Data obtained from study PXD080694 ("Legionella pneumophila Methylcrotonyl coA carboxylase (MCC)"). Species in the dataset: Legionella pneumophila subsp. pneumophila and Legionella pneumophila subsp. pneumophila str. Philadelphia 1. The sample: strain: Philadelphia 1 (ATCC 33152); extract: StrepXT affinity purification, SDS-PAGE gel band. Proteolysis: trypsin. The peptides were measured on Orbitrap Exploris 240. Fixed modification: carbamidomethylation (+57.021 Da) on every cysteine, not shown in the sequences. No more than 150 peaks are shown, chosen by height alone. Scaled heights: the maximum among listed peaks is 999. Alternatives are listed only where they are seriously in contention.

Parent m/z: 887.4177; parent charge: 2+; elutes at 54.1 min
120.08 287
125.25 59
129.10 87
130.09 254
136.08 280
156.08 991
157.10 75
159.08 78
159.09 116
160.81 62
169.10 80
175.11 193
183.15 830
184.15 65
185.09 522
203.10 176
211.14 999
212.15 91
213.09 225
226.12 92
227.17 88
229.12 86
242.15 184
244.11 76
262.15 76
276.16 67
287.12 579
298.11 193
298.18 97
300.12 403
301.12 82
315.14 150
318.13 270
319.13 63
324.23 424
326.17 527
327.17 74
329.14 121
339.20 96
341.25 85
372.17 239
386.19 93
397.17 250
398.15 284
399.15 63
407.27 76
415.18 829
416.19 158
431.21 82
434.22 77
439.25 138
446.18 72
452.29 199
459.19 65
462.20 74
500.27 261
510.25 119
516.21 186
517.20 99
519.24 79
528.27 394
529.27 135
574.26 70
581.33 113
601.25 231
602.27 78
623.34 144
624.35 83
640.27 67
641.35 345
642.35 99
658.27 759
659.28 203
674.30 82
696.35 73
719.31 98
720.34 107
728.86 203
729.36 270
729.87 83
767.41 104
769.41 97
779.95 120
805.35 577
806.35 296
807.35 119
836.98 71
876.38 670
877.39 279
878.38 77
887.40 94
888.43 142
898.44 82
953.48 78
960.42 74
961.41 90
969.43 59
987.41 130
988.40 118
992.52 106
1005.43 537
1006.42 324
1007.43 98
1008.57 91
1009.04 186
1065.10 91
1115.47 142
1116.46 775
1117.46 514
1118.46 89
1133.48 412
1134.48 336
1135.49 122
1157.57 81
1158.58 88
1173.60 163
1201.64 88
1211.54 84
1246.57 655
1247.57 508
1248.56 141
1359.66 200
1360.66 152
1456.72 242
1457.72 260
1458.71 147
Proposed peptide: TTDPLLQEAFGWQMH
Estimated probability: 0.99
Modified residues: none
Calculated monoisotopic mass: 1772.8192 Da
Error: +0.9 ppm
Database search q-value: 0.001
From protein: Biotin carboxylase (lpg1829, Q5ZUG9)
Location: 495-509
Labelled peaks: internal PL at 211.14; y1 at 156.08; internal PL-CO at 183.15; b4 at 415.18; y9-NH3 at 1116.46; y5 at 658.27; y7 at 876.38; y10 at 1246.57; y2 at 287.12; y6 at 805.35; y8 at 1005.43; internal DPL at 326.17; b2-H2O at 185.09; y9-NH3 13C at 1117.46; y10 13C at 1247.57; internal PLL at 324.23; y9 at 1133.48; b3-H2O at 300.12; b5 at 528.27; b6 at 641.35; y9 13C at 1134.48; y6 13C at 806.35; imm(F) at 120.08; y3-NH3 at 398.15; b3 at 318.13; a5 at 500.27; y12 13C at 1457.72; b4-H2O at 397.17; y12 at 1456.72; internal GWQ at 372.17; y4 at 601.25; internal DP at 213.09; y5 13C at 659.28; y12++ at 728.86; b12 at 1359.66; internal PLLQ at 452.29; a2 at 175.11; internal LQ at 242.15; b2 at 203.10; b4 13C at 416.19; b12 13C at 1360.66; internal WQ at 315.14; b6-H2O at 623.34; y9-H2O at 1115.47; internal DPLL at 439.25; b5 13C at 529.27; y8-H2O at 987.41; y9 13C2 at 1135.49; internal QEA at 329.14; b5-H2O at 510.25; y6 13C2 at 807.35; y8-NH3 at 988.40; imm(W) at 159.09; internal PLLQE at 581.33; y12-NH3++ at 720.34; b6 13C at 642.35; b7 at 769.41; internal PL 13C at 212.15; y9-NH3 13C2 at 1118.46; internal LL at 227.17; b6-H2O 13C at 624.35; b8 at 898.44; b3-H2O 13C at 301.12; internal FGWQ at 519.24; internal GW at 244.11; internal DPL 13C at 327.17; internal PL-CO 13C at 184.15; b3 13C at 319.13; y3-NH3 13C at 399.15